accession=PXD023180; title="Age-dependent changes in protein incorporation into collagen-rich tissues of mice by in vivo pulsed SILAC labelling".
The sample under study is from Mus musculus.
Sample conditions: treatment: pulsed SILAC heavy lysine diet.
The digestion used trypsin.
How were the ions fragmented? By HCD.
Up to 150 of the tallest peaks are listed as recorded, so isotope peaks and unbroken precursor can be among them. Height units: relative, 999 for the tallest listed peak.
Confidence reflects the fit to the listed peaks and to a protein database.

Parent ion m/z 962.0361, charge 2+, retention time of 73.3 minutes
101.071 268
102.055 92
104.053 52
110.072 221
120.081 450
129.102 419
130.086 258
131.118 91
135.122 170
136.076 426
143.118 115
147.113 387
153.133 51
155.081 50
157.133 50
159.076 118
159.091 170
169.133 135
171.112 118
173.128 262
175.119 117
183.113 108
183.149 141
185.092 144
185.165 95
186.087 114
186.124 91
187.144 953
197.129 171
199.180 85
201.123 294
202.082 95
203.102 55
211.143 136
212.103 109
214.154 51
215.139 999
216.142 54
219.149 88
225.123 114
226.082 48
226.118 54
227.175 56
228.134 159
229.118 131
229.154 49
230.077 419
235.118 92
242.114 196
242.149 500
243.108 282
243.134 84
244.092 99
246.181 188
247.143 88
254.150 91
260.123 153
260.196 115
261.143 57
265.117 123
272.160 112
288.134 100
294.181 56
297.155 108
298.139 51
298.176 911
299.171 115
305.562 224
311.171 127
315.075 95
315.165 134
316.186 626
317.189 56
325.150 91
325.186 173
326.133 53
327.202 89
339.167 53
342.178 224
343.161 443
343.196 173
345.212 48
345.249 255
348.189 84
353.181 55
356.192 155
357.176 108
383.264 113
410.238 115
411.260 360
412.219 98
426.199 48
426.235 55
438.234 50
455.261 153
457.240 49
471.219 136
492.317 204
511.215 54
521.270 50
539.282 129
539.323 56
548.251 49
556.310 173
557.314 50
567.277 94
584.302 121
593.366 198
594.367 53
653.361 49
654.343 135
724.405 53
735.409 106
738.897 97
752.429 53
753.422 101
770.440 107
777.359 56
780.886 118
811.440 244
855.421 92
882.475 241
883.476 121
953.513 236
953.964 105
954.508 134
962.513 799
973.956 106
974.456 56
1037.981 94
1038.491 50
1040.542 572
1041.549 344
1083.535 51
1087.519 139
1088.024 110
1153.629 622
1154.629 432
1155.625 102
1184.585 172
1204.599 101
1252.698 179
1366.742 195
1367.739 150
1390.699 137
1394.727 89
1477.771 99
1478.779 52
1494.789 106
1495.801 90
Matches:
* TLTIQNVLSAASMTFVVK | confident
PTMs: none
Precursor error: +1.5 ppm
Intensity explained: 58%
Bonds covered: 16 of 17
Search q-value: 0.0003
Protein match: Titin (Ttn, A2ASS6)
Position in protein: 28045-28062
Observed mass: 1922.058 Da
Residues whose order the peaks leave open: T1-L2
Assignments: 101.071 is immonium Q; 104.053 is immonium M; 120.081 is immonium F; 129.102 is y1-18; 130.086 is y1-17; 147.113 is y1; 159.076 is internal-SA; 173.128 is internal-LS-28; 183.113 is internal-LS-18; 187.144 is a2; 197.129 is b2-18; 201.123 is internal-LS; 214.154 is internal-IQ-28; 215.139 is b2; 216.142 is b2+i; 219.149 is internal-FV-28; 229.154 is y2-17; 242.149 is internal-IQ; 243.108 is internal-QN; 246.181 is y2; 247.143 is internal-FV; 254.150 is internal-LSA-18; 272.160 is internal-LSA; 298.176 is b3-18; 316.186 is b3; 317.189 is b3+i; 325.186 is internal-TIQ-18; 327.202 is internal-NVL; 342.178 is internal-QNV; 343.196 is internal-TIQ; 345.249 is y3; 348.189 is internal-TFV; 356.192 is internal-IQN; 411.260 is b4-18; 455.261 is internal-IQNV; 457.240 is internal-TIQN; 492.317 is y4; 539.323 is b5-18; 593.366 is y5; 594.367 is y5+i; 653.361 is b6-18; 654.343 is b6-17; 724.405 is y6; 738.897 is y14-18^2; 752.429 is b7-18; 753.422 is b7-17; 770.440 is b7; 811.440 is y7; 882.475 is y8; 883.476 is y8+i; 953.513 is y9; 954.508 is y9+i; 1040.542 is y10; 1041.549 is y10+i; 1153.629 is y11; 1154.629 is y11+i; 1155.625 is y11+2i; 1252.698 is y12; 1366.742 is y13; 1367.739 is y13+i; 1477.771 is y14-17; 1478.779 is y14-17+i; 1494.789 is y14; 1495.801 is y14+i